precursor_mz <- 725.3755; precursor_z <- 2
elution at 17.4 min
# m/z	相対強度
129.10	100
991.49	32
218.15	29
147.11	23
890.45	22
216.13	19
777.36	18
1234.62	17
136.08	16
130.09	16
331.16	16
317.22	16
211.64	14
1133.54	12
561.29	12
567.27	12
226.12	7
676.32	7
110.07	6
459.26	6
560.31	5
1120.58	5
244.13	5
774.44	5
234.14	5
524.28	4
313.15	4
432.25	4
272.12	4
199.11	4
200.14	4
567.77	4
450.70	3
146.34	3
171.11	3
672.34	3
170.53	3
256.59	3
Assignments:
y1-H2O	129.10
y1-NH3	130.09
y1	147.11
internal-VA	171.11
b2-NH3	199.11
y2-H2O	200.14
b2	216.13
y2	218.15
internal-KD	244.13
b3-H2O	313.15
y3	317.22
b3	331.16
y4	432.25
b4	459.26
b5	560.31
y5	561.29
b10++	567.27
y6	676.32
b7	774.44
y7	777.36
y8	890.45
y9	991.49
b10	1133.54
y11	1234.62
Possible identities:
1) SKDKTLTDEDVAK (firm, 99%)
Error: +0.4 ppm
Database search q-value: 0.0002
Protein: Phenylalanine--tRNA ligase beta subunit (pheT, Q189P6)
Location: 765-777
Organism: Clostridioides difficile

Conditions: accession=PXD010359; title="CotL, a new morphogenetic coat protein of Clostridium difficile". The biological material was derived from Clostridioides difficile 630. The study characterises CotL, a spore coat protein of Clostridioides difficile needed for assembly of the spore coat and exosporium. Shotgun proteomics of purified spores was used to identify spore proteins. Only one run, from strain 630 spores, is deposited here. Experimental condition: strain: 630; material: spores; extract: total spore proteins, urea 8 M. Digested with trypsin. The fragmentation method was HCD, and the measurements were made on Q Exactive HF.